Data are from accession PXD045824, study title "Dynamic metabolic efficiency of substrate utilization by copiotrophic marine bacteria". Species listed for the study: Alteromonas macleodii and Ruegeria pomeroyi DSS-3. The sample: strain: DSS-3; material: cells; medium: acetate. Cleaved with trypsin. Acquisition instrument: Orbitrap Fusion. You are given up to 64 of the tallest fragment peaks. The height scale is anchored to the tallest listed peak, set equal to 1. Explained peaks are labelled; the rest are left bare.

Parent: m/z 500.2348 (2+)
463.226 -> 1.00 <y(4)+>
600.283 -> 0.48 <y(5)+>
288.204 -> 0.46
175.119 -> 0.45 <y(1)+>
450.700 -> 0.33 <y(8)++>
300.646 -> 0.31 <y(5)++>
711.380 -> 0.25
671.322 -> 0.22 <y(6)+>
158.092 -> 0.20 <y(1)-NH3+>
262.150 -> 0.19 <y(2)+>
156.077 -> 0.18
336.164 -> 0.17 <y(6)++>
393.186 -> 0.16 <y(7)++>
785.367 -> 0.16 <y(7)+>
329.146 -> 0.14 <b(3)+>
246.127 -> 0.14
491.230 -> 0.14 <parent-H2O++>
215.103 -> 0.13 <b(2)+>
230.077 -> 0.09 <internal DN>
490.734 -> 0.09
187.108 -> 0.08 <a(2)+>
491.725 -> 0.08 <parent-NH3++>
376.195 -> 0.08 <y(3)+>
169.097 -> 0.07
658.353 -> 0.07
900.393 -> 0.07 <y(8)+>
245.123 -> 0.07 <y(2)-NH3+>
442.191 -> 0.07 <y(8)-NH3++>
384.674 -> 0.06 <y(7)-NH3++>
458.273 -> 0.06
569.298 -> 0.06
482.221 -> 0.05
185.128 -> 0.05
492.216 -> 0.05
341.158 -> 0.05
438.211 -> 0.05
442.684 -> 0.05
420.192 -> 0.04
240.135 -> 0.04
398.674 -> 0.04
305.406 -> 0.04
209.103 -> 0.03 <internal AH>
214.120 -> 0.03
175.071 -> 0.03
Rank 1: VDNAHSNSR (0.99)
PTMs: none
Calculated monoisotopic mass: 998.4530 Da
Mass error: +2.1 ppm
Matched intensity: 71%
Cleavages seen: 8 of 8
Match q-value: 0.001
Organism: Ruegeria pomeroyi